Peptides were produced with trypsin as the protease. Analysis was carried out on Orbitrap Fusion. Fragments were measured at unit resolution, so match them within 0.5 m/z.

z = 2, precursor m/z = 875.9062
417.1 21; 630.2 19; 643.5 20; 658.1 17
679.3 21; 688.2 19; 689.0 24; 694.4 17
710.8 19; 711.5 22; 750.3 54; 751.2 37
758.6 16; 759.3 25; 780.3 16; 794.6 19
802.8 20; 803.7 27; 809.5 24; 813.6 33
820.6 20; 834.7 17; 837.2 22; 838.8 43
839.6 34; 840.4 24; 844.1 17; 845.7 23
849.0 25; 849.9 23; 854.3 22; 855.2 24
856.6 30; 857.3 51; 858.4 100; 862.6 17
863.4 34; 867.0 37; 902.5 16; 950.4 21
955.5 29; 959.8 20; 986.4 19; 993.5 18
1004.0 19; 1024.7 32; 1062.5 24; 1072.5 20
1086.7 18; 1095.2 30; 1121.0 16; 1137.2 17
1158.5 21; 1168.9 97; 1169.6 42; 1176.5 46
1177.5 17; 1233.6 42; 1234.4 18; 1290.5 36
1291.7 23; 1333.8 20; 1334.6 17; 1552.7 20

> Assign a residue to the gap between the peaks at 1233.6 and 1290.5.
The spacing comes out at 56.9. That corresponds to glycine (G), residue mass 57.0.

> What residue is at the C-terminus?
Arginine, R.

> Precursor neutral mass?
A neutral mass of 1749.798 Da follows from (m/z − 1.00728) × 2.

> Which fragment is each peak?
417.1 -> y4, 679.3 -> y6 +FD, 750.3 -> y7 +A, 863.4 -> y8 +L, 950.4 -> y9 +S, 1176.5 -> y11 +PE, 1233.6 -> y12 +G, 1290.5 -> y13 +G, 1552.7 -> y15 +DF, 1072.5 -> b11, 1062.5 -> y10-NH3, 1158.5 -> y11-H2O, 867.0 -> prec-H2O^2+, 1177.5 -> y11 M+1, 1234.4 -> y12 M+1, 1291.7 -> y13 M+1

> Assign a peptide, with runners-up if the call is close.
TPDFGGPESLAFDGQGR [0.99]

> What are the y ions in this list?
y4, y6, y7, y8, y9, y11, y12, y13 and y15.

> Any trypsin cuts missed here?
Missed sites: 0.

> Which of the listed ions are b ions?
b11.

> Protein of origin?
Strictosidine synthase conserved region domain-containing protein (KP509_08G044100, A0A8T2UFY0), residues 67 to 83.